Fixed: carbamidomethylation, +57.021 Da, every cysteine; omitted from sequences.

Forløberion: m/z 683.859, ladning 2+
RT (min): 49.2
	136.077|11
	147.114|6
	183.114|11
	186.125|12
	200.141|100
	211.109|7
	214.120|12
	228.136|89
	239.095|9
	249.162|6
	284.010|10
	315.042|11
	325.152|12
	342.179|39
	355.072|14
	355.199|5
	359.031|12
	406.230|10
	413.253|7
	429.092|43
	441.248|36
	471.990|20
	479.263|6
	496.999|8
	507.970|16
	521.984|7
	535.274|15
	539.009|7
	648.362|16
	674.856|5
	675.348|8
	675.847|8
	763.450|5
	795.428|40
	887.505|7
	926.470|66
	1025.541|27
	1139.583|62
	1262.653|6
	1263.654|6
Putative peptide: NLNVMFIETSAK (prob. 99%)
Elemental formula: C60H99N15O19S | Calculated monoisotopic mass: 1365.6962 Da | Backbone bonds with an ion: 8 of 11 | Neutral mass: 1365.703 Da
Ions assigned: y1 at 147.114; y4 at 406.230; y5 at 535.274; y6 at 648.362; y7 at 795.428; y8 at 926.470; y9 at 1025.541; y10 at 1139.583; b2 at 228.136; b3 at 342.179; b4 at 441.248; b2-NH3 at 211.109; b3-NH3 at 325.152; a2 at 200.141; a4 at 413.253; precursor-H2O^2+ at 674.856; precursor-NH3^2+ at 675.348; NV-CO internal at 186.125; NV internal at 214.120; precursor-NH3^2+ iso1 at 675.847

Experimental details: Taxon: Homo sapiens. Proteolysis was carried out with trypsin. The fragments were produced by HCD.